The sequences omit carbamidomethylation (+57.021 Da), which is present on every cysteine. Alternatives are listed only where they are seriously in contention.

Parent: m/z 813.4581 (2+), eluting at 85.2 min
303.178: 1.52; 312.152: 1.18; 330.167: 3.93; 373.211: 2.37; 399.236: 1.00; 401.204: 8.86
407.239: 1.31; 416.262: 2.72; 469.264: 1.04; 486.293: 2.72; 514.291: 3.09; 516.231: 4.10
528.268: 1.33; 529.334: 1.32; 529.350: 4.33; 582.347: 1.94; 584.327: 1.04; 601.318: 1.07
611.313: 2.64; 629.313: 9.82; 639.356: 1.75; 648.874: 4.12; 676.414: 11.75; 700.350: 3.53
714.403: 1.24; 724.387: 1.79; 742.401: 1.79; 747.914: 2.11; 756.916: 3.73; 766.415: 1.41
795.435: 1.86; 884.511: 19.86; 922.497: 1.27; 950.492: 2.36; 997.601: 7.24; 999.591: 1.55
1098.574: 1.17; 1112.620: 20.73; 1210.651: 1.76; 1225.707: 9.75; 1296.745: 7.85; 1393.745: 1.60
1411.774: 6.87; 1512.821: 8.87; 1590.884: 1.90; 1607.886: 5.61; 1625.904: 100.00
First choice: LTDAIDIAHFILQR
Certainty: very high, 99%
Chemical formula: C74H120N20O21 | Theoretical neutral mass: 1624.8937 Da | Precursor mass error: +4.9 ppm | Explained intensity: 89% | Backbone bonds with an ion: 11 of 13 | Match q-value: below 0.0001 | Order not fixed by the main ion series: A8-H9, Q13-R14
Interpreted peaks: 303.178 y2, 312.152 b3-H2O, 330.167 b3, 373.211 a4, 399.236 y3-NH3, 401.204 b4, 416.262 y3, 486.293 a5, 514.291 b5, 529.350 y4, 601.318 a6, 629.313 b6, 648.874 y11 2+, 676.414 y5, 714.403 a7, 724.387 b7-H2O, 742.401 b7, 747.914 y13-H2O 2+, 756.916 y13 2+, 795.435 b8-H2O, 884.511 y7, 922.497 a9, 950.492 b9, 997.601 y8, 1112.620 y9, 1210.651 b11, 1225.707 y10, 1296.745 y11, 1411.774 y12, 1512.821 y13, 1625.904 p

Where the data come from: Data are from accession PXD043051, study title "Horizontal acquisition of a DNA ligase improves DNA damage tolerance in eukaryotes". The biological source of the sample is Adineta vaga. Recorded for this sample: material: whole animal soluble protein extract. Proteolysis: trypsin. The data come from timsTOF Pro.